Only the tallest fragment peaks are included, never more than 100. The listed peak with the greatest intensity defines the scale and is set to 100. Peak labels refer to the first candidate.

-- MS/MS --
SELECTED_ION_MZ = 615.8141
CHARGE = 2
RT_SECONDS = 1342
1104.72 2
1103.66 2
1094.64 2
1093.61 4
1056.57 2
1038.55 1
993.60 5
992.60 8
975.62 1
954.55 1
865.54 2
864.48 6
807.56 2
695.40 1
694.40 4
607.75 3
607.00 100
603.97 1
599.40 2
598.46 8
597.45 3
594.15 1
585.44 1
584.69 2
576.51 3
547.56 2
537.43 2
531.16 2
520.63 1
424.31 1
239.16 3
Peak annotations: y5 = 694.40, y6 +I = 807.56, y7 +G = 864.48, y8 +Q = 992.60, y9 +T = 1093.61, b2 +HT = 239.16, b9 = 1056.57, b9-H2O = 1038.55, parent-H2O++ = 607.00, y5 M+1 = 695.40, y7 M+1 = 865.54, y8 M+1 = 993.60, y9 M+1 = 1094.64
Call: HTQGIYLQDR - very strong, 99%
Mods: none
Elemental formula: C53H83N17O17
Observed mass: 1229.614 Da
Residues whose order the peaks leave open: Y6-D9

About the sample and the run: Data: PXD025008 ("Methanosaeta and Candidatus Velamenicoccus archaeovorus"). Proteins were proteolysed with trypsin. Mass spectrometer: LTQ Orbitrap Velos. Fragmentation method: CID. Low-resolution MS/MS; allow 0.5 m/z on fragment masses.